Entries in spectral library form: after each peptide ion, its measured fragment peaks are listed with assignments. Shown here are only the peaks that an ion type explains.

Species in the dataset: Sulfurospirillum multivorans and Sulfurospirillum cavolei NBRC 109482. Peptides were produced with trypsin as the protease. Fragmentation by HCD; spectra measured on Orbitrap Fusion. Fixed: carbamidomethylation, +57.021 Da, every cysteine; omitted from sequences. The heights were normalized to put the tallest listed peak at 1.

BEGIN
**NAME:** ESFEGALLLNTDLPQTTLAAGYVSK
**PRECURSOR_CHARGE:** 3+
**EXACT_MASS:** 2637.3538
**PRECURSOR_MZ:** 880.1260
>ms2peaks
120.0809[0.17] F immonium
136.0757[0.09] Y immonium
198.1238[0.09] internal PQ-CO
216.0979[0.18] internal NT
226.1187[0.43] internal PQ
228.1342[0.09] internal LN
234.1449[0.28] y(2)
277.1182[0.11] internal FE
309.1558[0.10] internal PQT-H2O
327.1663[0.17] internal PQT
331.1248[0.17] internal NTD
333.2133[0.16] y(3)
346.1397[0.13] b(3)-H2O
444.2092[0.20] internal LNTD
496.2772[0.09] y(4)
532.2044[0.11] b(5)-H2O
553.2987[0.31] y(5)
603.2417[0.27] b(6)-H2O
609.3306[0.21] y(12)-H2O++
618.3358[0.73] y(12)++
621.2523[0.13] b(6)
624.3359[0.39] y(6)
695.3731[0.58] y(7)
716.3260[0.26] b(7)-H2O
734.3368[0.25] b(7)
808.4575[0.32] y(8)
829.4103[0.20] b(8)-H2O
847.4208[0.30] b(8)
909.5056[0.31] y(9)
942.4949[0.09] b(9)-H2O
960.5050[0.14] b(9)
1010.5528[0.54] y(10)
1138.6117[0.14] y(11)
1217.6543[0.13] y(12)-H2O
1235.6644[1.00] y(12)
END
Reliability: confident

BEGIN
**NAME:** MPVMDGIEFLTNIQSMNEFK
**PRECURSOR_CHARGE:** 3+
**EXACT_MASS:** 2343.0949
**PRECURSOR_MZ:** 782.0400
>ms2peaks
120.0808[1.00] F immonium
129.1022[0.45] y(1)-H2O
130.0863[0.13] y(1)-NH3
147.1127[0.26] y(1)
169.1333[0.10] internal PV-CO
197.1284[0.16] internal PV
200.1393[0.18] internal NI-CO
215.1390[0.11] internal LT
216.0978[0.25] internal TN
228.1344[0.12] internal NI
244.0925[0.10] internal NE
294.1809[0.27] y(2)
328.1690[0.18] b(3)
443.1960[0.14] internal PVMD
537.2674[0.14] y(4)
631.2571[0.09] b(6)
668.3087[0.12] y(5)
744.3434[0.17] b(7)
755.3405[0.53] y(6)
865.3914[0.13] y(7)-H2O
866.3692[0.24] y(7)-NH3
873.3848[0.46] b(8)
883.3985[0.45] y(7)
996.4830[0.14] y(8)
1020.4530[0.28] b(9)
1110.5270[0.13] y(9)
1111.5273[0.16] y(9) isotope
1211.5732[0.13] y(10)
1212.5773[0.18] y(10) isotope
END
Reliability: confident